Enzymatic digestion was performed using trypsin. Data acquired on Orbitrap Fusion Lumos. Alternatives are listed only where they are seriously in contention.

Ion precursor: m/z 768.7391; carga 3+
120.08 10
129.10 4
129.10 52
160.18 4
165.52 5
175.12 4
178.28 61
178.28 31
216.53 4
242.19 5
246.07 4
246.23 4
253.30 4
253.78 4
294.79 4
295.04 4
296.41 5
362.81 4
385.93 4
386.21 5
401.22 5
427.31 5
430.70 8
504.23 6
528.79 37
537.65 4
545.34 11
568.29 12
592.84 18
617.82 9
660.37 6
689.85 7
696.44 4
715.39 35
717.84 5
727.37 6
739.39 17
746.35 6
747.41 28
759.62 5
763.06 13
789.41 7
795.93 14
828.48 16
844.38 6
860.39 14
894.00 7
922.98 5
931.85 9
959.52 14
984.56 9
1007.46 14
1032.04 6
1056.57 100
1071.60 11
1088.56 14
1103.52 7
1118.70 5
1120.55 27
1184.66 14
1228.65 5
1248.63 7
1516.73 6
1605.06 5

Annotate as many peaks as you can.
175.12 is y1 +R; 545.34 is y5; 660.37 is y6 +D; 789.41 is y7 +E; 959.52 is y9 +GL; 1056.57 is y10 +P; 528.79 is y10^2+; 1184.66 is y11 +K; 592.84 is y11^2+; 1088.56 is y19^2+; 746.35 is b6; 860.39 is b7 +N; 430.70 is b7^2+; 1007.46 is b8 +F; 504.23 is b8^2+; 1120.55 is b9 +I; 1248.63 is b10 +K; 1103.52 is b9-NH3; 747.41 is precursor-CH4SO^3+; 763.06 is precursor-NH3^3+; 242.19 is internal IK; 120.08 is imm F

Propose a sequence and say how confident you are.
1. KNEM[+15.9949]INNFIKPGLEDLAVSR: 99%

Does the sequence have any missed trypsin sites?
Total missed: 1 (after K1).

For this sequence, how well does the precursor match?
Referenced to the computed m/z of 768.7387, the error is +0.5 ppm.

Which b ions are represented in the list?
b6, b7, b8, b9 and b10.

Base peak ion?
Identity of m/z 1056.57: y10 - the last 10 residues (PGLEDLAVSR), charge 1+.